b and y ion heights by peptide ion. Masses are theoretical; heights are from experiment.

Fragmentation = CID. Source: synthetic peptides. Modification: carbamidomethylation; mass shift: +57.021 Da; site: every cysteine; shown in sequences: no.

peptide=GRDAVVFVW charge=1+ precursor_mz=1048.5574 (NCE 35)
m=304.166;h=7 (y2), m=329.157;h=151 (b3), m=400.194;h=53 (b4), m=451.234;h=10 (y3), m=499.262;h=122 (b5), m=598.331;h=168 (b6), m=649.371;h=12 (y5), m=720.408;h=19 (y6), m=745.399;h=602 (b7), m=844.468;h=1000 (b8)
m=991.536;h=32 (y8)

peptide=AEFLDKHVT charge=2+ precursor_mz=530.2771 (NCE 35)
m=201.087;h=137 (b2), m=219.134;h=57 (y2), m=300.161;h=1 (y5++), m=348.155;h=126 (b3), m=356.193;h=76 (y3), m=356.703;h=5 (y6++), m=421.214;h=499 (b7++), m=430.237;h=601 (y7++), m=461.239;h=49 (b4), m=470.748;h=1000 (b8++)
m=484.288;h=165 (y4), m=494.759;h=60 (y8++), m=576.266;h=112 (b5), m=599.315;h=161 (y5), m=704.361;h=23 (b6), m=712.399;h=147 (y6), m=841.420;h=209 (b7), m=859.467;h=154 (y7), m=940.489;h=21 (b8), m=988.510;h=1 (y8)

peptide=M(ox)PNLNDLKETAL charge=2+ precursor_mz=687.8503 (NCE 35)
m=203.139;h=84 (y2), m=245.095;h=212 (b2), m=304.187;h=79 (y3), m=337.708;h=13 (y6++), m=359.138;h=201 (b3), m=395.221;h=50 (y7++), m=433.229;h=102 (y4), m=452.243;h=52 (y8++), m=472.222;h=445 (b4), m=536.261;h=253 (b9++)
m=561.324;h=497 (y5), m=565.806;h=130 (y10++), m=586.265;h=236 (b5), m=586.784;h=895 (b10++), m=614.333;h=495 (y11++), m=622.303;h=956 (b11++), m=674.408;h=583 (y6), m=701.292;h=492 (b6), m=789.435;h=266 (y7), m=814.376;h=1000 (b7)
m=903.478;h=728 (y8), m=942.471;h=240 (b8), m=1016.562;h=456 (y9), m=1071.514;h=249 (b9), m=1130.605;h=364 (y10), m=1172.562;h=190 (b10), m=1227.658;h=81 (y11), m=1243.599;h=43 (b11)

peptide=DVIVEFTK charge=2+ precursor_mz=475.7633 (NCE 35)
m=147.113;h=3 (y1), m=215.103;h=382 (b2), m=248.160;h=8 (y2), m=312.174;h=1 (y5++), m=328.187;h=184 (b3), m=368.716;h=123 (y6++), m=395.229;h=25 (y3), m=418.250;h=5 (y7++), m=427.255;h=67 (b4), m=524.271;h=115 (y4)
m=556.298;h=17 (b5), m=623.340;h=461 (y5), m=703.366;h=11 (b6), m=736.424;h=1000 (y6), m=804.414;h=18 (b7), m=835.492;h=1 (y7)

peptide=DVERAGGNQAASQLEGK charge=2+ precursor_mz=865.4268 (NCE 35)
m=333.177;h=85 (y3), m=344.145;h=8 (b3), m=400.188;h=11 (b8++), m=402.217;h=6 (y8++), m=446.261;h=120 (y4), m=466.246;h=35 (y9++), m=499.736;h=39 (b10++), m=500.246;h=135 (b4), m=523.267;h=5 (y10++), m=535.255;h=118 (b11++)
m=571.283;h=147 (b5), m=574.320;h=66 (y5), m=580.289;h=69 (y12++), m=628.305;h=91 (b6), m=642.800;h=95 (b13++), m=661.352;h=448 (y6), m=685.326;h=93 (b7), m=693.858;h=503 (y14++), m=699.342;h=68 (b14++), m=732.389;h=264 (y7)
m=758.379;h=177 (y15++), m=763.863;h=68 (b15++), m=792.374;h=44 (b16++), m=799.369;h=204 (b8), m=803.426;h=181 (y8), m=807.913;h=1000 (y16++), m=927.428;h=196 (b9), m=931.484;h=60 (y9), m=998.465;h=356 (b10), m=1045.527;h=41 (y10)
m=1069.502;h=620 (b11), m=1102.549;h=156 (y11), m=1156.534;h=264 (b12), m=1159.570;h=124 (y12), m=1230.607;h=117 (y13), m=1284.593;h=330 (b13), m=1386.708;h=12 (y14), m=1397.677;h=357 (b14), m=1515.751;h=5 (y15), m=1526.719;h=520 (b15)
m=1583.741;h=67 (b16)

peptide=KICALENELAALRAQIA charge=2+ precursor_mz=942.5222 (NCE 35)
m=331.198;h=6 (y3), m=402.217;h=22 (b3), m=402.235;h=22 (y4), m=407.251;h=3 (y8++), m=473.254;h=27 (b4), m=528.314;h=7 (y10++), m=536.279;h=10 (b9++), m=558.336;h=403 (y5), m=585.336;h=14 (y11++), m=586.338;h=71 (b5)
m=607.316;h=11 (b11++), m=671.420;h=221 (y6), m=706.399;h=13 (y13++), m=715.381;h=95 (b6), m=741.909;h=167 (b13++), m=741.917;h=167 (y14++), m=742.457;h=481 (y7), m=777.427;h=127 (b14++), m=813.494;h=402 (y8), m=829.424;h=71 (b7)
m=841.456;h=599 (b15++), m=878.475;h=119 (y16++), m=897.998;h=1000 (b16++), m=926.578;h=252 (y9), m=958.466;h=53 (b8), m=1055.621;h=143 (y10), m=1071.550;h=149 (b9), m=1142.587;h=158 (b10), m=1169.664;h=315 (y11), m=1213.625;h=141 (b11)
m=1298.706;h=293 (y12), m=1326.709;h=252 (b12), m=1411.790;h=144 (y13), m=1482.810;h=160 (b13), m=1482.828;h=160 (y14), m=1553.847;h=49 (b14), m=1642.858;h=99 (y15), m=1681.905;h=5 (b15), m=1755.942;h=24 (y16)

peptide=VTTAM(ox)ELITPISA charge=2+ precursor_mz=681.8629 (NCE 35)
m=201.123;h=2 (b2), m=290.171;h=7 (y3), m=302.171;h=2 (b3), m=373.208;h=3 (b4), m=387.224;h=184 (y4), m=488.271;h=900 (y5), m=520.244;h=9 (b5), m=601.356;h=42 (y6), m=649.286;h=34 (b6), m=714.440;h=35 (y7)
m=762.370;h=46 (b7), m=843.482;h=8 (y8), m=875.454;h=1000 (b8), m=976.502;h=253 (b9), m=1061.555;h=3 (y10), m=1073.555;h=4 (b10), m=1162.602;h=2 (y11), m=1186.639;h=88 (b11)

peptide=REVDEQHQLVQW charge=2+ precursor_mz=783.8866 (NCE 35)
m=286.151;h=5 (b2), m=333.156;h=68 (y2), m=379.177;h=2 (b6++), m=385.219;h=10 (b3), m=405.716;h=1 (y6++), m=432.224;h=18 (y3), m=447.707;h=33 (b7++), m=500.246;h=158 (b4), m=511.736;h=319 (b8++), m=534.267;h=1 (y8++)
m=545.308;h=23 (y4), m=568.278;h=406 (b9++), m=591.781;h=1 (y9++), m=617.812;h=427 (b10++), m=629.289;h=75 (b5), m=641.315;h=1 (y10++), m=673.367;h=118 (y5), m=681.842;h=1000 (b11++), m=705.836;h=1 (y11++), m=757.348;h=95 (b6)
m=810.426;h=43 (y6), m=894.406;h=151 (b7), m=938.484;h=14 (y7), m=1022.465;h=132 (b8), m=1067.527;h=52 (y8), m=1135.549;h=131 (b9), m=1182.554;h=7 (y9), m=1234.617;h=360 (b10), m=1281.622;h=3 (y10), m=1362.676;h=3 (b11)
m=1410.665;h=2 (y11)

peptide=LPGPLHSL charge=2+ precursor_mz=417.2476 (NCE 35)
m=132.102;h=9 (y1), m=211.144;h=73 (b2), m=219.134;h=48 (y2), m=235.142;h=2 (y4++), m=268.166;h=15 (b3), m=283.668;h=5 (y5++), m=308.184;h=15 (b6++), m=312.179;h=80 (y6++), m=351.700;h=178 (b7++), m=356.193;h=24 (y3)
m=360.706;h=1000 (y7++), m=365.218;h=25 (b4), m=469.277;h=8 (y4), m=478.302;h=13 (b5), m=566.330;h=31 (y5), m=615.361;h=71 (b6), m=623.351;h=272 (y6), m=702.393;h=30 (b7), m=720.404;h=148 (y7)

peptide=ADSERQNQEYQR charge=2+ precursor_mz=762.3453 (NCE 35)
m=274.103;h=5 (b3), m=303.178;h=8 (y2), m=401.178;h=3 (b7++), m=403.146;h=5 (b4), m=419.196;h=1 (y6++), m=465.207;h=40 (b8++), m=466.241;h=82 (y3), m=483.225;h=47 (y7++), m=529.729;h=10 (b9++), m=559.247;h=21 (b5)
m=561.276;h=114 (y8++), m=595.283;h=27 (y4), m=611.260;h=13 (b10++), m=669.313;h=1000 (y10++), m=675.289;h=16 (b11++), m=687.306;h=24 (b6), m=723.342;h=67 (y5), m=801.349;h=22 (b7), m=837.385;h=33 (y6), m=929.407;h=23 (b8)
m=965.444;h=39 (y7), m=1058.450;h=76 (b9), m=1121.545;h=2 (y8), m=1221.513;h=19 (b10), m=1349.572;h=45 (b11)

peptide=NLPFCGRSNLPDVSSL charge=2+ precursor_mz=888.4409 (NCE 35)
m=306.166;h=5 (y3), m=325.187;h=7 (b3), m=405.234;h=21 (y4), m=472.255;h=12 (b4), m=520.261;h=6 (y5), m=523.745;h=3 (b9++), m=544.291;h=4 (y10++), m=572.801;h=17 (y11++), m=580.287;h=10 (b10++), m=617.314;h=429 (y6)
m=628.814;h=9 (b11++), m=632.286;h=12 (b5), m=686.327;h=30 (b12++), m=689.308;h=14 (b6), m=726.351;h=6 (y13++), m=730.398;h=42 (y7), m=735.862;h=230 (b13++), m=774.877;h=1000 (y14++), m=779.378;h=140 (b14++), m=822.894;h=101 (b15++)
m=831.419;h=64 (y15++), m=844.441;h=37 (y8), m=845.409;h=43 (b7), m=931.473;h=16 (y9), m=932.441;h=56 (b8), m=1046.484;h=30 (b9), m=1087.574;h=11 (y10), m=1144.596;h=48 (y11), m=1159.568;h=476 (b10), m=1256.620;h=10 (b11)
m=1304.626;h=19 (y12), m=1371.647;h=28 (b12), m=1451.695;h=6 (y13), m=1470.716;h=19 (b13), m=1548.748;h=47 (y14), m=1557.748;h=3 (b14)